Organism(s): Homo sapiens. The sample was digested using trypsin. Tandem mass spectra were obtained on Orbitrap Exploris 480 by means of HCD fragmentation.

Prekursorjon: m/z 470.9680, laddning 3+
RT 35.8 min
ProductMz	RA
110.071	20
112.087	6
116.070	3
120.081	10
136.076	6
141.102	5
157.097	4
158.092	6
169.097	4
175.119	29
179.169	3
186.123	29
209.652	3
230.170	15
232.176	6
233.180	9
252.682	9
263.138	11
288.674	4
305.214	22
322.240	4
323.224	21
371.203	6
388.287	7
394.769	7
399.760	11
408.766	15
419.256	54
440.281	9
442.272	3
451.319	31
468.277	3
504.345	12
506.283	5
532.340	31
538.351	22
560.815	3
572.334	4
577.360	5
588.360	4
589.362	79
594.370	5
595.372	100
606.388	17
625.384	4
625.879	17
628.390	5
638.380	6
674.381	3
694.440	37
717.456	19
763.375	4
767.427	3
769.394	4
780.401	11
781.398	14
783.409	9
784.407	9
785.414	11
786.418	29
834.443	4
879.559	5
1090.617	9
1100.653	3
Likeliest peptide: NLGK[+304.2071]VGSK[+304.2071] - probable
Modified residues: a TMTpro tag on K4 and a TMTpro tag on K8; Formula: C50[13C]14H113N13[15N]4O17; Share of listed intensity explained: 30%; Source protein: Albumin (ALB, P02768); Residues: 453-460; Protein's organism: Homo sapiens; Neutral mass: 1409.882 Da; Order taken from the database: N1-K4
Interpreted peaks:
595.372 → y3
694.440 → y4
451.319 → y1
538.351 → y2
305.214 → tag ion
717.456 → b4
408.766 → b5^2+
399.760 → b5-18^2+
577.360 → y3-18